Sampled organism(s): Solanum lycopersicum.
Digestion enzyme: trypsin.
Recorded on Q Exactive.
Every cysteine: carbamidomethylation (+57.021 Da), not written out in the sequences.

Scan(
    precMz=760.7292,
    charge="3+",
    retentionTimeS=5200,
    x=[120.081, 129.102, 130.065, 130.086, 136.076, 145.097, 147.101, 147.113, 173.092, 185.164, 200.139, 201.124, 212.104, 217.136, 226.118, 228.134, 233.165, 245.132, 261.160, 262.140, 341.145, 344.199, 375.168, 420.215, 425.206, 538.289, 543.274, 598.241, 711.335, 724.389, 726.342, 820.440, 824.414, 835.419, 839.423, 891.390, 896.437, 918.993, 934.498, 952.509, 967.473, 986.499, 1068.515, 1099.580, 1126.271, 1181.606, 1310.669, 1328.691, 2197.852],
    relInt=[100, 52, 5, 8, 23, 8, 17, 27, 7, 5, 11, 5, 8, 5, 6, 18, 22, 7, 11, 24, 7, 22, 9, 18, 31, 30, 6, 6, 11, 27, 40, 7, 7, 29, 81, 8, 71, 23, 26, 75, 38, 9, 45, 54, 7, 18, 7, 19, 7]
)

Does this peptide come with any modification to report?
Modifications to report: none.

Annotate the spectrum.
147.11 = y1; 262.14 = y2; 425.21 = y3; 538.29 = y4; 724.39 = y6; 896.44 = y8; 967.47 = y9; 1068.52 = y10; 1181.61 = y11; 726.34 = b7; 839.42 = b8; 420.22 = b8++; 952.51 = b9; 1099.58 = b10; 129.10 = y1-H2O; 130.09 = y1-NH3; 1310.67 = y12-H2O; 934.50 = b9-H2O; 145.10 = internal TA-CO; 173.09 = internal TA; 233.17 = internal IF-CO; 261.16 = internal IF; 120.08 = Imm-F; 136.08 = Imm-Y

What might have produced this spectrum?
#1 KPAEDGQLIFLTAGDSVLYDK (prob. 0.98)

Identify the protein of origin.
RRM domain-containing protein (A0A3Q7FVU7), residues 448 to 468 (not unique: other genes encoding it, 1).

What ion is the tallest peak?
The peak at m/z 120.081 is the ion Imm-F, which here means the immonium ion of phenylalanine.

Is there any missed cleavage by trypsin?
It has none.

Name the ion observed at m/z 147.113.
Peak at m/z 147.113, assigned y1: the last residue (K), charge 1+.